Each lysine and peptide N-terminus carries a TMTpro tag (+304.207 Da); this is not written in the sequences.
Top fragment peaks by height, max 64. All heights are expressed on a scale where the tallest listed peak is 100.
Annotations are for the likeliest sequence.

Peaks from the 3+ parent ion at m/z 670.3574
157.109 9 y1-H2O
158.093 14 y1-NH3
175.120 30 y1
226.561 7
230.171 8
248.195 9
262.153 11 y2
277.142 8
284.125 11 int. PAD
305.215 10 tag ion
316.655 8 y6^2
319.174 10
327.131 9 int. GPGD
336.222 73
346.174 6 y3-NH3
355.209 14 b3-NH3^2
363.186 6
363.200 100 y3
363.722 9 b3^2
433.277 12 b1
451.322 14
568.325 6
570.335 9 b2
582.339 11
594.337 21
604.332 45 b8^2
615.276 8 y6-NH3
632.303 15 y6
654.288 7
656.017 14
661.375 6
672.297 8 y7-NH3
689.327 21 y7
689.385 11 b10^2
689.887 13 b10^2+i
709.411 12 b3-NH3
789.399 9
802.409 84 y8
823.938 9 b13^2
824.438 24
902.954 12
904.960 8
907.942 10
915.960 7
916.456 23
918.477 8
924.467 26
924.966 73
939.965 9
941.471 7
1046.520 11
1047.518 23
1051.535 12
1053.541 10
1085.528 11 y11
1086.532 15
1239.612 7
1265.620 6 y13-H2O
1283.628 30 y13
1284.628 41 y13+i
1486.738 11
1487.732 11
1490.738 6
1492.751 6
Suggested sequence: QHRPTPADLGPGDTSR (99%)
Chemical formula: C78[13C]7H138N26[15N]2O28
Monoisotopic mass: 2008.0411 Da
Precursor error: +4.6 ppm
Intensity explained: 52%
Bonds covered: 10 of 15
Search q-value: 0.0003
Protein: Centrosomal protein of 170 kDa protein B (Cep170b, Q80U49)
Organism: Mus musculus
Precursor neutral mass: 2008.050 Da

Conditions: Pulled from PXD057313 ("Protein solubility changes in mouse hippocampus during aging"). Species: Mus musculus. Sample conditions: run type: fraction series; material: hippocampus; fraction: 27. Proteins were subjected to digestion with trypsin. The peptide ions were fragmented by HCD; the mass spectrometer was Orbitrap Exploris 480.